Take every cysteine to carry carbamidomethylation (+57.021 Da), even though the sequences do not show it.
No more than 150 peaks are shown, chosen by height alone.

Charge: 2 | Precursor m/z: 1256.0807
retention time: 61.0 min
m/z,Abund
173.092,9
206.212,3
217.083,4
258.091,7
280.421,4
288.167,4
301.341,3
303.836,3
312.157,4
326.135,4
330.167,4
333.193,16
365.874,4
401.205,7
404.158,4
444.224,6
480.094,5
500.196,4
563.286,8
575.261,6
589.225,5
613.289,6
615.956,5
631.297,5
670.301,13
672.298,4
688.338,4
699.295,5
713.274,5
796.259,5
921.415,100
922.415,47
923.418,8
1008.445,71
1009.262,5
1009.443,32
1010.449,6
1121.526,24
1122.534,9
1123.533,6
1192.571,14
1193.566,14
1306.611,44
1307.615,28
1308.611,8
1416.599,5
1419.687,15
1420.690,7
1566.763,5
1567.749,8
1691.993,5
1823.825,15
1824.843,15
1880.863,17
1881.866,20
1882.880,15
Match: TALDTEGPCFINALSPCTTEWK
Conf.: secure, 99%
Mods: only the fixed ones | Calculated mass: 2510.1458 Da | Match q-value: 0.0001
Identified fragments: y7 at 921.415 | y8 at 1008.445 | y7 isotope at 922.415 | y11 at 1306.611 | y8 isotope at 1009.443 | y11 isotope at 1307.615 | y9 at 1121.526 | y16 isotope at 1881.866 | y16 at 1880.863 | y2 at 333.193 | y15 isotope at 1824.843 | y16 2nd isotope at 1882.880 | y12 at 1419.687 | y15 at 1823.825 | y10 isotope at 1193.566 | y10 at 1192.571 | b7-H2O at 670.301 | b2 at 173.092 | y9 isotope at 1122.534 | y4 at 563.286 | y7 2nd isotope at 923.418 | y11 2nd isotope at 1308.611 | y12 isotope at 1420.690 | int PC at 258.091 | b4 at 401.205 | y3-H2O at 444.224 | b6-H2O at 613.289 | y9 2nd isotope at 1123.533 | y8 2nd isotope at 1010.449 | y13 at 1566.763 | b6 at 631.297 | int PCTTE at 589.225 | int DT at 217.083 | int LDT-H2O at 312.157 | int LDT at 330.167

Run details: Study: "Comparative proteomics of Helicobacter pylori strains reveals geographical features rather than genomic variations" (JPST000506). Conditions of this sample: organism: Helicobacter pylori. Digestion protease: trypsin.